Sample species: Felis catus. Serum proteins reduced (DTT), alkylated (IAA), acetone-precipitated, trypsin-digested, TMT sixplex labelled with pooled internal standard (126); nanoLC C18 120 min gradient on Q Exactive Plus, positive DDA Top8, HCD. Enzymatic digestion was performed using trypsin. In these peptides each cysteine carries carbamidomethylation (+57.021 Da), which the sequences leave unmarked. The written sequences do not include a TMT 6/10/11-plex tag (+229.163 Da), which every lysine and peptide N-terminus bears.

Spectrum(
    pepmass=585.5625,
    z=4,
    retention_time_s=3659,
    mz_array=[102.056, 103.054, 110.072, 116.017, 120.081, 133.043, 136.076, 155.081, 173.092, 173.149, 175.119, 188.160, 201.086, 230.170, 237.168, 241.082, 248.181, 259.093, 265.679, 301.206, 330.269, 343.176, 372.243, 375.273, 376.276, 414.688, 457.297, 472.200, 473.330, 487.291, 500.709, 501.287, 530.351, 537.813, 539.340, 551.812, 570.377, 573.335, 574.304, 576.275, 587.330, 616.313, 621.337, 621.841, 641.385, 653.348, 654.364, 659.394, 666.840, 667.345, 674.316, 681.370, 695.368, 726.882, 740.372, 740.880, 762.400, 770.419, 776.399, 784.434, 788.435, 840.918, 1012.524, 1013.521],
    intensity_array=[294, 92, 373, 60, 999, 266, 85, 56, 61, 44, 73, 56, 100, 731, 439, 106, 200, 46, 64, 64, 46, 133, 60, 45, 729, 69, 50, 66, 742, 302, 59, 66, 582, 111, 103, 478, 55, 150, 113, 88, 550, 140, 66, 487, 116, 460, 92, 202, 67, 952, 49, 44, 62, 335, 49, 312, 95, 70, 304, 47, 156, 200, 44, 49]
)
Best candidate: AAEDKEACFAEEGPK
Estimated probability: 0.99
Calculated mass: 2338.2083 Da; Bond coverage: 14 of 14
Identified fragments: y1 376.276 | y2 473.330 | y2²⁺ 237.168 | y3 530.351 | y3²⁺ 265.679 | y4 659.394 | y5 788.435 | b1 301.206 | b2 372.243 | b3 501.287 | b4 616.313 | b5²⁺ 487.291 | b6²⁺ 551.812 | b7²⁺ 587.330 | b8²⁺ 667.345 | b9²⁺ 740.880 | b10²⁺ 776.399 | b11²⁺ 840.918 | y4-H2O 641.385 | y5-H2O 770.419 | internal GP 155.081 | internal AE-CO 173.092 | internal AE 201.086 | internal EE-H2O 241.082 | internal EE 259.093 | immonium E 102.056 | immonium F 120.081 | immonium C(cam) 133.043 | intact tag 230.170